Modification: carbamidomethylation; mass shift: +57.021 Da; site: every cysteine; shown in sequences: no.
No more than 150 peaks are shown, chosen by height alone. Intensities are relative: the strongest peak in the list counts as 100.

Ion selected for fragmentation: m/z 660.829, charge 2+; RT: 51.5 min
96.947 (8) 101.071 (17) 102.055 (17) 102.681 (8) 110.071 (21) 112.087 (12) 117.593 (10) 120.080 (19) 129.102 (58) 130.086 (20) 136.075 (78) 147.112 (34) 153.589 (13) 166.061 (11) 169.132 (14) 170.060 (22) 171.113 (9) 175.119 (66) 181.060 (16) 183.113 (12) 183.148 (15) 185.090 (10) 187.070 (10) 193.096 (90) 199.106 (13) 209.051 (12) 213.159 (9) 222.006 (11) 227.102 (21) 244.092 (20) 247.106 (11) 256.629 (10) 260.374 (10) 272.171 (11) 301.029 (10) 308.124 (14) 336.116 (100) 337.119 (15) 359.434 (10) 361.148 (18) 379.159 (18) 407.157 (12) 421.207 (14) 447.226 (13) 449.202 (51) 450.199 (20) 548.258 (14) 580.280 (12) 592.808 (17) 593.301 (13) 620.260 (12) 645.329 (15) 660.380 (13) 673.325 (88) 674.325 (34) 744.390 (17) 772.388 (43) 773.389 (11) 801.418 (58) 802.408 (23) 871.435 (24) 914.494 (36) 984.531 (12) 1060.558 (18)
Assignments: y1 at 175.119, y6 at 645.329, y7 at 744.390, y8 at 801.418, y9 at 914.494, b2 at 187.070, b3 at 244.092, b4 at 407.157, y10-NH3 at 1060.558, b9-H2O at 871.435, a4 at 379.159, N(+0.98)GY internal at 336.116, N(+0.98)GYL internal at 449.202, imm R-NH3 at 112.087, imm Y at 136.075, N(+0.98)GY internal isotope at 337.119
Proposed sequence: AN(+0.98)GYLGVVNAADR
Probability correct: 0.98
Intensity explained: 38%
Bond coverage: 7 of 12
Source protein: DUF1318 domain-containing protein (NITMOv2_1007, A0A0K2G9B1)
Residues: 40-52

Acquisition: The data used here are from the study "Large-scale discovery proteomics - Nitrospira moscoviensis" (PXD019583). The biological source of the sample is Nitrospira moscoviensis. The sample: run type: fraction series; strain: M-1; genome: NZ_CP011801.1; material: cells; medium: NOB mineral salts medium with nitrite; setting: membrane bioreactor, steady state; extract: soluble protein fraction, high pH reversed-phase fractionated; fraction: high pH fraction 3. Enzymatic digestion was performed using trypsin. The experiment used Q Exactive as its mass spectrometer.